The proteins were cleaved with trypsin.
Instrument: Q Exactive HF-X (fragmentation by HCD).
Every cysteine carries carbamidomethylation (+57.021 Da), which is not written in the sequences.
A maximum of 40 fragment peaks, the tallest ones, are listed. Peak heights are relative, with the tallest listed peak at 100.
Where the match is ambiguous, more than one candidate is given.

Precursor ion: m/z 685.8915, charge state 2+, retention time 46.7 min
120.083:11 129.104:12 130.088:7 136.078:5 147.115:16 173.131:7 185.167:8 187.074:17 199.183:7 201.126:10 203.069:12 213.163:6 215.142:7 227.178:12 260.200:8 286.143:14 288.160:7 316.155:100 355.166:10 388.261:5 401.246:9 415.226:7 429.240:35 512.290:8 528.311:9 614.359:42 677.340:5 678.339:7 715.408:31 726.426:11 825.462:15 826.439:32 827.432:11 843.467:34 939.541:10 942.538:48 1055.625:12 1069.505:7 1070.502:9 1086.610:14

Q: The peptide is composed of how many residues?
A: 12 residues.

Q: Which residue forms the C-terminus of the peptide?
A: That is lysine (K).

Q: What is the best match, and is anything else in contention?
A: SDLLVQTPEQLK (confidence 99%)

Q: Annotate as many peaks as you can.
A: 129.104: y1-H2O | 130.088: y1-NH3 | 147.115: y1 | 185.167: internal-LV-CO | 199.183: internal-LL-CO | 203.069: b2 | 213.163: internal-LV | 227.178: internal-LL | 260.200: y2 | 288.160: a3 | 316.155: b3 | 355.166: internal-PEQ | 388.261: y3 | 401.246: a4 | 429.240: b4 | 528.311: b5 | 614.359: y5 | 715.408: y6 | 825.462: y7-H2O | 826.439: y7-NH3 | 843.467: y7 | 942.538: y8 | 1055.625: y9

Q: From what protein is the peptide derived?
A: FAD-dependent oxidoreductase (RAK27_05870, A0AAW9JRE2, Carnobacterium maltaromaticum), residues 56 to 67.

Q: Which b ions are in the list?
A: b2, b3, b4 and b5.

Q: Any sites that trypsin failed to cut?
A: No missed cleavages.